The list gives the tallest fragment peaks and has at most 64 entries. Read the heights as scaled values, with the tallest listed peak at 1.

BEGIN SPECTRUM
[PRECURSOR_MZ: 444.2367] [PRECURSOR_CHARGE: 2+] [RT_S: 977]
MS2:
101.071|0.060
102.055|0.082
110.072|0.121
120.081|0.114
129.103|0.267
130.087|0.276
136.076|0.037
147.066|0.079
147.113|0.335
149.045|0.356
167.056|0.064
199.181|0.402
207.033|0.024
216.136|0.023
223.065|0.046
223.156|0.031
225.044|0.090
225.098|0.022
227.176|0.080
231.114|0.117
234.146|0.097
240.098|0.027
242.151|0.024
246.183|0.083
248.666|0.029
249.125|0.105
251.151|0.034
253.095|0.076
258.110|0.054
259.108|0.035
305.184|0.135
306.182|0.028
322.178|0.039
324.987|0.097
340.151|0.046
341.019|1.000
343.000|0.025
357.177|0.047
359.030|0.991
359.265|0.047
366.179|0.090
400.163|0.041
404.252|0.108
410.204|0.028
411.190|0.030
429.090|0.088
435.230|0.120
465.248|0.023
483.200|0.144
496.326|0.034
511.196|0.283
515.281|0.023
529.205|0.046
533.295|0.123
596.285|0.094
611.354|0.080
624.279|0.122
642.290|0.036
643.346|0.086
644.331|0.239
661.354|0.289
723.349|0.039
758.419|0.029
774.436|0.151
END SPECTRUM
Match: EFDHIVK
Reliability: 0.99
Chemical formula: C41H62N10O12 | Calculated monoisotopic mass: 886.4549 Da | Cleavages seen: 6 of 6 | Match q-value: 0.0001 | Taxon: Saccharomyces cerevisiae | Observed mass: 886.459 Da
Matched peaks: 147.11 -> y1; 246.18 -> y2; 359.27 -> y3; 496.33 -> y4; 248.67 -> y4++; 611.35 -> y5; 306.18 -> y5++; 758.42 -> y6; 529.21 -> b4; 642.29 -> b5; 129.10 -> y1-H2O; 130.09 -> y1-NH3; 259.11 -> b2-H2O; 511.20 -> b4-H2O; 624.28 -> b5-H2O; 723.35 -> b6-H2O; 102.06 -> a1; 249.13 -> a2; 435.23 -> precursor-H2O++; 366.18 -> int(DHI); 400.16 -> int(FDH); 465.25 -> int(DHIV); 110.07 -> imm(H); 120.08 -> imm(F)

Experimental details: Biological source: Saccharomyces cerevisiae. Percoll-gradient purified mitochondria from YPGlyA-grown cells, guanidine lysis, acetone precipitation, tryptic digestion; Evosep One with Orbitrap Exploris 480, DDA positive mode; searches include phosphoadenosine (HKSTY) and phosphorylation variable modifications. Sample conditions: material: mitochondria; genotype: fmp40 deletion; method: Orbitrap Exploris 480, DDA positive mode. The protease here was trypsin. Method used for fragmentation: HCD.